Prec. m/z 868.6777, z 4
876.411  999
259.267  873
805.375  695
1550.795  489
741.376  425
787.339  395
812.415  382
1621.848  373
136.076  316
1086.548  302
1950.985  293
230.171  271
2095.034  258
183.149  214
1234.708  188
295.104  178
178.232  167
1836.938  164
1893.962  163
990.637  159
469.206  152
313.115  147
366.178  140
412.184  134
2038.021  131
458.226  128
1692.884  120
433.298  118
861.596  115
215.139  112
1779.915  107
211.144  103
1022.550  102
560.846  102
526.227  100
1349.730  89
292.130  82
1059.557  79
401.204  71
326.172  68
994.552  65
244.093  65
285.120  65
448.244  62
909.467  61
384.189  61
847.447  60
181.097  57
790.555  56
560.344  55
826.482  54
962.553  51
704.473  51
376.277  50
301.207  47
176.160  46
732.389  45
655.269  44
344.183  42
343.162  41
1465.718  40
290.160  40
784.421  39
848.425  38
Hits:
#1 [+229.1629]-AM[+15.9949]NQDAPIYQGSGGGSAASNDDEEAK[+229.1629]GK[+229.1629] 0.99
Chemical formula: C135[13C]12H234N37[15N]3O54S
Monoisotopic mass: 3470.6828 Da
Precursor error: -0.3 ppm
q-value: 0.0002
Protein match: PTS system fructose-specific EIIABC component (fruA, P71012)
Position in protein: 265-292
Fragment ions: 136.08 (Imm-Y); 183.15 (int PI-CO); 211.14 (int PI); 230.17 (tag ion); 244.09 (int QD); 292.13 (int YQ); 301.21 (b(1)); 376.28 (y(1)); 412.18 (int QDAP); 433.30 (y(2)); 448.24 (b(2)); 560.34 (y(6)^2); 732.39 (y(9)^2); 741.38 (b(5)-CH4SO); 790.56 (y(3)); 805.38 (b(5)); 812.42 (b(6)-CH4SO); 861.60 (y(4)); 876.41 (b(6)); 909.47 (b(7)-CH4SO); 990.64 (y(5)); 1022.55 (b(8)-CH4SO); 1086.55 (b(8)); 1234.71 (y(7)); 1349.73 (y(8)); 1621.85 (y(11)); 1692.88 (y(12)); 1779.92 (y(13)); 1836.94 (y(14)); 1893.96 (y(15)); 1950.99 (y(16)); 2038.02 (y(17)); 2095.03 (y(18))

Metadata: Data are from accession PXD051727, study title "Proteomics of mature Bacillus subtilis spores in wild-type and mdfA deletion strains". Source species: Bacillus subtilis PY79. Sample details: strain: PY79; material: mature spores; extract: high pH reversed-phase peptide fraction; fraction: 1. The digesting enzyme was trypsin. Run on Orbitrap Fusion.